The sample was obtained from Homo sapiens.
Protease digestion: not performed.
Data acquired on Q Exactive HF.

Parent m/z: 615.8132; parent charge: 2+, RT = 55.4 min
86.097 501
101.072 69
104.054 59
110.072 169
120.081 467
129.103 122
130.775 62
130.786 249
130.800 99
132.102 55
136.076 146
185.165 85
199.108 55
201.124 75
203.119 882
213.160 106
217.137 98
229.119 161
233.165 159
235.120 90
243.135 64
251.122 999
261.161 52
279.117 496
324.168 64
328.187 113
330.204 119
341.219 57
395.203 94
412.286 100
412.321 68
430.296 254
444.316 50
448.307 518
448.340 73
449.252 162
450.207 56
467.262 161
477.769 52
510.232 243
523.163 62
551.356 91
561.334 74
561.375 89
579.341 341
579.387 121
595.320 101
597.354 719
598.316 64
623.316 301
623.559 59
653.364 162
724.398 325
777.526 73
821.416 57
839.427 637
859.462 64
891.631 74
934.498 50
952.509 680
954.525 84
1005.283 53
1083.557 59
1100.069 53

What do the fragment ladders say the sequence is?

The neutral mass is 1229.612 Da for the 2+ precursor at m/z 615.8132.

y-ion series, C-terminus onward, starting at 19.018 (water plus a proton):
y1 132.102: +113.084 = L/I
y3 330.204: +198.102 = a gap, perhaps P + T
y4 467.262: +137.058 = H
y6 653.364: +186.102 = a gap, perhaps S + V
y7 724.398: +71.034 = A
y8 839.427: +115.029 = D
y9 952.509: +113.082 = L/I
y10 1083.557: +131.048 = M
Last y -> MH+ (whole peptide): 147.06 = F

Sequence with mass gaps: FMLDA{186.102}H{198.102}L. Mass does not tell L from I, so L stands for either.

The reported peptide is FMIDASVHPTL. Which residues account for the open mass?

186.102: SV, 186.100 by calculation
198.102: PT, 198.100 by calculation
Calculated mass 1229.611 Da; observed 1229.612 Da.

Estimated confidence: high
Peaks accounted for: 86.097 = immonium L/I, 104.054 = immonium M, 110.072 = immonium H, 120.081 = immonium F, 132.102 = y1, 199.108 = int. PT, 201.124 = int. ID-CO, 229.119 = int. ID, 235.120 = int. HP, 251.122 = a2, 279.117 = b2, 324.168 = int. SVH, 330.204 = y3, 395.203 = int. ASVH, 449.252 = y4-H2O, 467.262 = y4, 653.364 = y6, 724.398 = y7, 821.416 = y8-H2O, 839.427 = y8, 934.498 = y9-H2O, 952.509 = y9, 1083.557 = y10